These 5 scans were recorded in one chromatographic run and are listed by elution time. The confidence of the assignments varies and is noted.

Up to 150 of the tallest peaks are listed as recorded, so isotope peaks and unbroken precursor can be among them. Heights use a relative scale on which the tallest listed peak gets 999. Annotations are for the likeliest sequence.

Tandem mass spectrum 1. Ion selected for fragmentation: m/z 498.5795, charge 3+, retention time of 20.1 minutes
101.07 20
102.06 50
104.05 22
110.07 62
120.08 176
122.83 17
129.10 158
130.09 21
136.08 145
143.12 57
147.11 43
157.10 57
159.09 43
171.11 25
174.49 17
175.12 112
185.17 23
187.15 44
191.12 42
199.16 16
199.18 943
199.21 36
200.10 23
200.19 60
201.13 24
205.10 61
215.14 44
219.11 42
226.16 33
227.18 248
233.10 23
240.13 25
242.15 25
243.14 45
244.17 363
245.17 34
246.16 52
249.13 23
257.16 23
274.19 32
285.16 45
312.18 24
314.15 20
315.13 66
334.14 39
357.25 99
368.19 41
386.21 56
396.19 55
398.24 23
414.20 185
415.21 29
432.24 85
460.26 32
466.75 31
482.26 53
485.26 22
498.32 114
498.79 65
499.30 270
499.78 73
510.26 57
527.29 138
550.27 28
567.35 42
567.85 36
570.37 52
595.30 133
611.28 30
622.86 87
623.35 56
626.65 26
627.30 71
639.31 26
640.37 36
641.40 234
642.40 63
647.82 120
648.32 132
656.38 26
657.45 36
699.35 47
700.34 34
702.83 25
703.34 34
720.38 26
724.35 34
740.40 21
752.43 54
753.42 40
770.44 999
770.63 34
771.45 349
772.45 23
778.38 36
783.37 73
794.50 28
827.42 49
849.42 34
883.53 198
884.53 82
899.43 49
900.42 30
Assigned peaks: 175.12 -> y_1 +R | 246.16 -> y_2 +A | 432.24 -> y_3 +W | 595.30 -> y_4 +Y | 724.35 -> y_5 +E | 647.82 -> y_10(2+) | 200.10 -> b_2 +AQ | 699.35 -> b_6 | 899.43 -> b_8 +AE | 639.31 -> y_10-17(2+) | 703.34 -> y_11-17(2+) | 101.07 -> imm. Q | 102.06 -> imm. E | 136.08 -> imm. Y | 159.09 -> imm. W | 648.32 -> y_10(2+) isotope
Candidate sequences:
#1 AQLRDDAEYWAR (probable)
Mods: none
Taxon: Acididesulfobacillus acetoxydans
Likely also present: LIEANVLPK (2+), giving 147.11 -> y_1 | 227.18 -> b_2 | 244.17 -> y_2 | 357.25 -> y_3 | 570.37 -> y_5 | 640.37 -> b_6 | 641.40 -> y_6 | 770.44 -> y_7 | 883.53 -> y_8

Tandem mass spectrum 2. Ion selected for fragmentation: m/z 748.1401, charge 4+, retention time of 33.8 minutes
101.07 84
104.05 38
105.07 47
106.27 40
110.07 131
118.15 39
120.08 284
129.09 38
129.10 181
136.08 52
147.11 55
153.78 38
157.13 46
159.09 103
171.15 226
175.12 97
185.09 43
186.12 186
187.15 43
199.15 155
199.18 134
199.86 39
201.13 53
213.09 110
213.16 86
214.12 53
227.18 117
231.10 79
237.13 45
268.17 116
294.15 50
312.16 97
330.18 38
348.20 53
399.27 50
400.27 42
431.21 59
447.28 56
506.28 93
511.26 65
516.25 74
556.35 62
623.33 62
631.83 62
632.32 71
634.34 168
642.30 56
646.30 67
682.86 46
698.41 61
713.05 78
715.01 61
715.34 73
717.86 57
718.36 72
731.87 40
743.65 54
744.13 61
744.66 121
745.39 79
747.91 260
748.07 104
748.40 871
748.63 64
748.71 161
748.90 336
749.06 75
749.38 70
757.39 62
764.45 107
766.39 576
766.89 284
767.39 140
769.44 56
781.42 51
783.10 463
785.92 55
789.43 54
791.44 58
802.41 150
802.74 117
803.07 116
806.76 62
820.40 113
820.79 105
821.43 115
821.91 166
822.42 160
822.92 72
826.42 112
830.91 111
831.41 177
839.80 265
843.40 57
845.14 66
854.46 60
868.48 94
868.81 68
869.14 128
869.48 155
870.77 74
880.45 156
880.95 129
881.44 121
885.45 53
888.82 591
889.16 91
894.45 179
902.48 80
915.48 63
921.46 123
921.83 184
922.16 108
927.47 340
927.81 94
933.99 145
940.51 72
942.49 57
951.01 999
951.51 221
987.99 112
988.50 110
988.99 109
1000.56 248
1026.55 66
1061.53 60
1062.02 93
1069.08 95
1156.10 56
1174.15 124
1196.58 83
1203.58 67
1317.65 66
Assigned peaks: 175.12 -> y_1 +R | 642.30 -> y_6 | 826.42 -> y_8 +AL | 1026.55 -> y_10 +TV | 631.83 -> y_12(2+) +VH | 717.86 -> y_14(2+) +GD | 766.39 -> y_15(2+) +P | 511.26 -> y_15(3+) | 830.91 -> y_16(2+) +E | 880.45 -> y_17(2+) +V | 987.99 -> y_19(2+) +SQ | 1061.53 -> y_20(2+) +F | 802.41 -> y_22(3+) +PW | 831.41 -> y_23(3+) +S | 199.15 -> b_2 +VV | 623.33 -> y_12-17(2+) | 757.39 -> y_15-18(2+) | 821.91 -> y_16-18(2+) | 268.17 -> b_3-18 | 171.15 -> a_2 | 743.65 -> parent-18(4+) | 431.21 -> internal PWF | 101.07 -> imm. Q | 110.07 -> imm. H | 120.08 -> imm. F | 159.09 -> imm. W | 718.36 -> y_14(2+) isotope | 766.89 -> y_15(2+) isotope | 767.39 -> y_15(2+) 2nd isotope | 802.74 -> y_22(3+) isotope | 822.42 -> y_16-18(2+) isotope | 822.92 -> y_16-18(2+) 2nd isotope | 880.95 -> y_17(2+) isotope | 881.44 -> y_17(2+) 2nd isotope | 988.50 -> y_19(2+) isotope | 1062.02 -> y_20(2+) isotope
Candidate sequences:
#1 VVSVLSPWFSQVEPGDVHTVALSHGEGR (probable)
Mods: none
Taxon: Acididesulfobacillus acetoxydans

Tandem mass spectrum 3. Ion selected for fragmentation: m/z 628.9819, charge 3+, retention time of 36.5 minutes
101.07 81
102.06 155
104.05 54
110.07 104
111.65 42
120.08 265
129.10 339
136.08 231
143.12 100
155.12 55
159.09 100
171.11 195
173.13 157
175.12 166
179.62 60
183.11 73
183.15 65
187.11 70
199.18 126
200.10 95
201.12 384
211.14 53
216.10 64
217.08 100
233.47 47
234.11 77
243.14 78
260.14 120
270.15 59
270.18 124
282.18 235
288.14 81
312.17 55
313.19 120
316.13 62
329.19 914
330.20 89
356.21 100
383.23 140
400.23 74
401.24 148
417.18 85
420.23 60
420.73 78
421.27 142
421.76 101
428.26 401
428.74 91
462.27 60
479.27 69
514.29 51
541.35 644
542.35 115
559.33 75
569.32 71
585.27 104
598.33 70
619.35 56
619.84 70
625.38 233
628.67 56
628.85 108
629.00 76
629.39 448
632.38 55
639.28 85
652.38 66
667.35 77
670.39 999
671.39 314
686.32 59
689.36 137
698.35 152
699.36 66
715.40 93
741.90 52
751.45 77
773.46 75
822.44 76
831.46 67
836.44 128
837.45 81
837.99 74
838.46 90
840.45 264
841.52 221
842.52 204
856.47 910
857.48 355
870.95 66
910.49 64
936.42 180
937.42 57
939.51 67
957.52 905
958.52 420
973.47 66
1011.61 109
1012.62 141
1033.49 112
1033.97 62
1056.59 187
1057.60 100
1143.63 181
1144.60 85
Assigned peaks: 689.36 -> y_6 | 836.44 -> y_7 +F | 639.28 -> b_6 | 936.42 -> b_9 +PAE | 698.35 -> b_13(2+) | 316.13 -> y_2-18 | 102.06 -> imm. E | 110.07 -> imm. H | 120.08 -> imm. F | 159.09 -> imm. W | 937.42 -> b_9 isotope
Candidate sequences:
#1 TGHEVDPAEIFAKVGWE (probable)
Mods: none
Taxon: Acididesulfobacillus acetoxydans
Likely also present: LSVTWELVPGR (2+), giving 175.12 -> y_1 | 201.12 -> b_2 | 329.19 -> y_3 | 401.24 -> b_4 | 428.26 -> y_4 | 541.35 -> y_5 | 670.39 -> y_6 | 856.47 -> y_7 | 957.52 -> y_8 | 1056.59 -> y_9 | 1143.63 -> y_10

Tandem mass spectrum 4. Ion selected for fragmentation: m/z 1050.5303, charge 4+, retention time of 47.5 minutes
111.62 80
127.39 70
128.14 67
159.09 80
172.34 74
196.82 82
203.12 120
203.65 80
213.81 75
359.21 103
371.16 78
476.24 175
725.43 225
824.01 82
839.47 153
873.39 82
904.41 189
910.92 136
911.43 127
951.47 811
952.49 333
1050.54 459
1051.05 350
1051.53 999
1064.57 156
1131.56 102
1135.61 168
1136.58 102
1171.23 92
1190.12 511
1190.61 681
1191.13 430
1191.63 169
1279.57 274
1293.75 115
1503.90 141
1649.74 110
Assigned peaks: 951.47 -> y_8 | 476.24 -> y_8(2+) | 1064.57 -> y_9 +L | 1190.12 -> y_22(2+) | 910.92 -> b_17(2+) | 203.12 -> a_2 | 159.09 -> imm. W | 911.43 -> b_17(2+) isotope | 1190.61 -> y_22(2+) isotope
Candidate sequences:
#1 MVEADLGGSRGQAFTNWPGTFQGSLTEILALPLADNHER (uncertain)

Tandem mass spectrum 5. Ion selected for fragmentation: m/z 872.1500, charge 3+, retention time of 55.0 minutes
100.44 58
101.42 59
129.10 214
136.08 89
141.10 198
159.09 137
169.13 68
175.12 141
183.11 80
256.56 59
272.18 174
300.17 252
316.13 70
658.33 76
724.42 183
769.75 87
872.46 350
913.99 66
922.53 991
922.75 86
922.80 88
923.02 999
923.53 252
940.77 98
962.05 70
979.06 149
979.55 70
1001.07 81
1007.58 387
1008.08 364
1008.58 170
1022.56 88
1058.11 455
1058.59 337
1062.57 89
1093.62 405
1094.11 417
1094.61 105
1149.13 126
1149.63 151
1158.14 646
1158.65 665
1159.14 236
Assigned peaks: 175.12 -> y_1 +R | 922.53 -> y_16(2+) | 979.06 -> y_17(2+) +I | 1007.58 -> y_18(2+) +G | 1058.11 -> y_19(2+) +T | 1093.62 -> y_20(2+) +A | 1158.14 -> y_21(2+) +E | 300.17 -> b_2 +LW | 658.33 -> b_6 | 1149.13 -> y_21-18(2+) | 1062.57 -> b_19-17(2+) | 272.18 -> a_2 | 316.13 -> internal WE | 136.08 -> imm. Y | 159.09 -> imm. W | 923.02 -> y_16(2+) isotope | 923.53 -> y_16(2+) 2nd isotope | 979.55 -> y_17(2+) isotope | 1008.08 -> y_18(2+) isotope | 1008.58 -> y_18(2+) 2nd isotope | 1149.63 -> y_21-18(2+) isotope | 1158.65 -> y_21(2+) isotope | 1159.14 -> y_21(2+) 2nd isotope
Candidate sequences:
#1 LWEATGIPYGELVDRLITLGLER (probable)
Mods: none
Taxon: Acididesulfobacillus acetoxydans

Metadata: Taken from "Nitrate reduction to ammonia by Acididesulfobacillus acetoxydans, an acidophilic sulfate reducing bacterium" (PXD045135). Sample species: Acididesulfobacillus acetoxydans. Recorded for this sample: strain: DSM 29876; material: cells; medium: anoxic basal medium with glycerol and yeast extract; time: mid-exponential phase; treatment: nitrate as electron acceptor (20 mM nitrate). The enzyme used for digestion was trypsin. Instrument and fragmentation method: Orbitrap Exploris 480, HCD.